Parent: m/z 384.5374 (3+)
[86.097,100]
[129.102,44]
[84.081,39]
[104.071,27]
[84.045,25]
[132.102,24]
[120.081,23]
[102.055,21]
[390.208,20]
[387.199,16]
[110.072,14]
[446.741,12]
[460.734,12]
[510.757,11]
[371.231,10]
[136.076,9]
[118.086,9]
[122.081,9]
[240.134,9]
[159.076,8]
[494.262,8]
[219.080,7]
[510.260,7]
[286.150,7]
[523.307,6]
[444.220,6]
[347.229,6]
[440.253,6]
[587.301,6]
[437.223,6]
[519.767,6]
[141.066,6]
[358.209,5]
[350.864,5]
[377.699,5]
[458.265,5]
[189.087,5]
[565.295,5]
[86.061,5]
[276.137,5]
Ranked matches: {"KEISEAM(+15.99)KSL": "99%"}
Mods: oxidation on M7 | Molecular formula: C48H86N12O18S | Precursor mass error: -0.0 ppm | Share of listed intensity explained: 49% | Cleavages seen: 6 of 9 | Source protein: Kinetochore-associated protein NSL1 homolog (NSL1, Q96IY1) | Location: 182-191 | Order not fixed by the main ion series: K1-I3, K8-S9
Matched peaks:
* 84.045 = imm E-H2O
* 84.081 = imm K-NH3
* 86.097 = imm L/I
* 102.055 = imm E
* 132.102 = y1
* 240.134 = b2-H2O
* 347.229 = y3
* 371.231 = b3
* 440.253 = b4-H2O
* 458.265 = b4
* 494.262 = y4
* 510.757 = b9(2+)
* 565.295 = y5
* 587.301 = b5

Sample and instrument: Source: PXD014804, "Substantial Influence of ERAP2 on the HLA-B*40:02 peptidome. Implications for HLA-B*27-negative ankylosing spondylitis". organism=Homo sapiens. Conditions of this sample: strain: HMy2.C1R transfected with HLA-B*40:02; material: B lymphoblastoid cells; extract: HLA class I-bound peptides (W6/32 immunoaffinity, acid elution). Which protease was used? None; the peptides were measured undigested. The mass spectrometer used was Q Exactive, with HCD as the fragmentation method.